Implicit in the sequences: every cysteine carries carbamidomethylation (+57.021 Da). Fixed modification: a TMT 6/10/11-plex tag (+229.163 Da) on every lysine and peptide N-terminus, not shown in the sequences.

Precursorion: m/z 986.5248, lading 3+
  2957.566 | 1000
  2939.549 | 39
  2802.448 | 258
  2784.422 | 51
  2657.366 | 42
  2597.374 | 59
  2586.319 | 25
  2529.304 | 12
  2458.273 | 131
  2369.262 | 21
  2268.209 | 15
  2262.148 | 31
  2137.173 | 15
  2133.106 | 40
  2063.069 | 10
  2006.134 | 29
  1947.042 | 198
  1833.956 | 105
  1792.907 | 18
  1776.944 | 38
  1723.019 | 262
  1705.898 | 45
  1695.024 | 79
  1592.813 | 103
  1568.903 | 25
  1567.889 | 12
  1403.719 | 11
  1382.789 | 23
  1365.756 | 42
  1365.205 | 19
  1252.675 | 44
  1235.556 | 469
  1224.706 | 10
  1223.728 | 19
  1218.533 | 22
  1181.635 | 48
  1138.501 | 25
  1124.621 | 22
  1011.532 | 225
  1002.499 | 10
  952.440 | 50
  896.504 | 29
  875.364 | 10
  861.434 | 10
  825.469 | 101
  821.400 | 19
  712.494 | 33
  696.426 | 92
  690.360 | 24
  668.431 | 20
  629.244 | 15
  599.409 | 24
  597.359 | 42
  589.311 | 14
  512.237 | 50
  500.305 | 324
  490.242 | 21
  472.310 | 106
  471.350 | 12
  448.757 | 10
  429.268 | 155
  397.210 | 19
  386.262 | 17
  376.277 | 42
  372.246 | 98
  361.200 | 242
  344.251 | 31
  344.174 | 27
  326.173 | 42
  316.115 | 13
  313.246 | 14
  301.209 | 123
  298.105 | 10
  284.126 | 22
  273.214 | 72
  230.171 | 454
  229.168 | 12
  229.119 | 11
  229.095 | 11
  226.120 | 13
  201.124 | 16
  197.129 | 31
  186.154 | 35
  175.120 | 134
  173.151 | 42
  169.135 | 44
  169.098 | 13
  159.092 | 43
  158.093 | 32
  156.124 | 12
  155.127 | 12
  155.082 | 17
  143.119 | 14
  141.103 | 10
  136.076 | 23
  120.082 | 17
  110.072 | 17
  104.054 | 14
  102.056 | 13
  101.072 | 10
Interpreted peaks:
175.120  y1+
361.200  y2+
490.242  y3+
589.311  y4+
690.360  y5+
821.400  y6+
952.440  y7+
1138.501  y9+
1235.556  y10+
1592.813  y11+
1705.898  y12+
1776.944  y13+
1833.956  y14+
1947.042  y15+
2133.106  y17+
2262.148  y18+
2458.273  y20+
2529.304  y21+
2586.319  y22+
2657.366  y23+
301.209  b1+
372.246  b2+
429.268  b3+
500.305  b4+
597.359  b5+
696.426  b6+
825.469  b7+
896.504  b8+
1011.532  b9+
1124.621  b10+
1181.635  b11+
1252.675  b12+
1365.756  b13+
1723.019  b14+
2006.134  b17+
2137.173  b18+
2268.209  b19+
2369.262  b20+
2597.374  b22+
158.093  y1-NH3+
344.174  y2-NH3+
1218.533  y10-NH3+
273.214  a1+
344.251  a2+
472.310  a4+
668.431  a6+
1695.024  a14+
2957.566  p+
141.103  internal AP-CO
155.082  internal PG
169.098  internal AP
169.135  internal PV-CO
197.129  internal PV
201.124  internal TV
226.120  internal GAP
229.119  internal VE
284.126  internal PGE
298.105  internal EAD-H2O
316.115  internal EAD
326.173  internal PVE
397.210  internal APVE
471.350  internal LK
512.237  internal PVEAD
599.409  internal GALK
102.056  imm. E
104.054  imm. M
159.092  imm. W
230.171  cleaved tag
Ranked matches:
* AAGAPVEADIGALKPGEMMTVEWR | 99%
Modified residues: only the fixed ones
Elemental formula: C125[13C]8H215N31[15N]2O38S2
Calculated mass: 2956.5556 Da
Precursor mass error: -1.0 ppm
Share of listed intensity explained: 87%
Bond coverage: 22 of 23
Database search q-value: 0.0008
From protein: Ubiquinol-cytochrome c reductase iron-sulfur subunit (qcrA, Q0K6A5)
Protein positions: 48-71

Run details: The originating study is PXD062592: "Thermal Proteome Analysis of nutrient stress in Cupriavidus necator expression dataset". Taxon: Cupriavidus necator H16. Conditions of this sample: strain: H16; material: cells. Protein cleavage by trypsin. Instrument: Q Exactive. Fragments with a clear isotope pattern were recalculated as singly charged ions.